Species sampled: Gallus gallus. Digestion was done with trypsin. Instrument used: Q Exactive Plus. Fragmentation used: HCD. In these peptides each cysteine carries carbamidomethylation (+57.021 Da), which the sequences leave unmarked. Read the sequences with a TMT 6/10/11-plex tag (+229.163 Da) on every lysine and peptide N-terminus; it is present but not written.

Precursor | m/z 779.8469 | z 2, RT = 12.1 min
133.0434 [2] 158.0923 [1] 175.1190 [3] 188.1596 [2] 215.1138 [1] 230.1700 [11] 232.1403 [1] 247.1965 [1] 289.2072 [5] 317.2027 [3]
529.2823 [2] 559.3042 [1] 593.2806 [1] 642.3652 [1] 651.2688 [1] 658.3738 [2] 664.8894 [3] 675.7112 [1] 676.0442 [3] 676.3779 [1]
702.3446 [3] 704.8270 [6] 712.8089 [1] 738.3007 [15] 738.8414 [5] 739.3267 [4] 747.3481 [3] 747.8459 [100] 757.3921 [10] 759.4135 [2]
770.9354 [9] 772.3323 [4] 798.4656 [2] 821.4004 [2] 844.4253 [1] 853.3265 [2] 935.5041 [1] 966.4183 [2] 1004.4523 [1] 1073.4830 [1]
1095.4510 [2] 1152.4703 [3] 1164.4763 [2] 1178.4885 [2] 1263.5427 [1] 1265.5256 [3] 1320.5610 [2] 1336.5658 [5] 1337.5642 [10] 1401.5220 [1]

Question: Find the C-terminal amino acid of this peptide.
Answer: R (arginine).

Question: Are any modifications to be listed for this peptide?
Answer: Yes. To be listed: oxidation on M2.

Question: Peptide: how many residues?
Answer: Length: 11 residues.

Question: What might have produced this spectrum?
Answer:
1) SM[+15.9949]ELDSCCVGR	confident, 99%

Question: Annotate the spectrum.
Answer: C(cam) immonium (133.0434), y1-NH3 (158.0923), y1 (175.1190), y2-NH3 (215.1138), cleaved tag (230.1700), y2 (232.1403), a1 (289.2072), b1 (317.2027), b3-CH4SO (529.2823), b3 (593.2806), b4-CH4SO (642.3652), y5 (651.2688), y6 (738.3007), prec-CH4SO++ (747.8459), b5-CH4SO (757.3921), b5 (821.4004), b6-CH4SO (844.4253), y7 (853.3265), y8 (966.4183), b7-CH4SO (1004.4523), y9 (1095.4510), y10-CH4SO (1178.4885)